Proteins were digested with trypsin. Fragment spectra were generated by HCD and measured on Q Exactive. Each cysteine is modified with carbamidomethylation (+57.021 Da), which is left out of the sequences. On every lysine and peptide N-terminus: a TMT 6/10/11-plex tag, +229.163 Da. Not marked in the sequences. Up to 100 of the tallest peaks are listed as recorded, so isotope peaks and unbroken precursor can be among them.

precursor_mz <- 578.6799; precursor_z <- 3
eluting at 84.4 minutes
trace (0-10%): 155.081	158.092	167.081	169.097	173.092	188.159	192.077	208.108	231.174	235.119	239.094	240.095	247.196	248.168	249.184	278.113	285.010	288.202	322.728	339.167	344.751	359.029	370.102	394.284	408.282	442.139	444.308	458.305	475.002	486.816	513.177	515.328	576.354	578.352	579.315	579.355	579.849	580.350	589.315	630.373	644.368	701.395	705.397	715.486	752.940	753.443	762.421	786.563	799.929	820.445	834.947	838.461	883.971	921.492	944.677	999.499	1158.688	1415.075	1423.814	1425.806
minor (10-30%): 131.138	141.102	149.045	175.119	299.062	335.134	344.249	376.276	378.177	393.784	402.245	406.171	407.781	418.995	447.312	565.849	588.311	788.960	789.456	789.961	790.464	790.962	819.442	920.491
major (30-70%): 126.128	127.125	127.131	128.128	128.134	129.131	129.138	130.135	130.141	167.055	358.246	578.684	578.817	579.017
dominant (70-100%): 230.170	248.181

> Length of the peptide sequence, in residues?
Its length is 11 residues.

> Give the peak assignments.
126.13 reporter ion, 127.13 reporter ion, 127.13 reporter ion, 128.13 reporter ion, 128.13 reporter ion, 129.13 reporter ion, 129.14 reporter ion, 130.14 reporter ion, 130.14 reporter ion, 131.14 reporter ion, 230.17 intact tag, 231.17 intact tag iso1, 322.73 b2^2, 358.25 b3^2, 376.28 y1, 407.78 b4^2, 408.28 b4^2 iso1, 447.31 y2, 458.31 b5^2, 486.82 b6^2, 515.33 b7^2, 576.35 y3, 578.68 prec^3, 579.02 prec^3 iso1, 579.36 prec^3 iso2, 644.37 b9^2, 705.40 y4, 715.49 b3, 762.42 y5, 819.44 y6, 820.45 y6 iso1, 920.49 y7, 921.49 y7 iso1, 1158.69 b8

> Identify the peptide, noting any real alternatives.
1. KGAVTGGEEAK	highly likely, 90%

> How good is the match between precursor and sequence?
m/z (calc) = 578.6837; error = -6.5 ppm.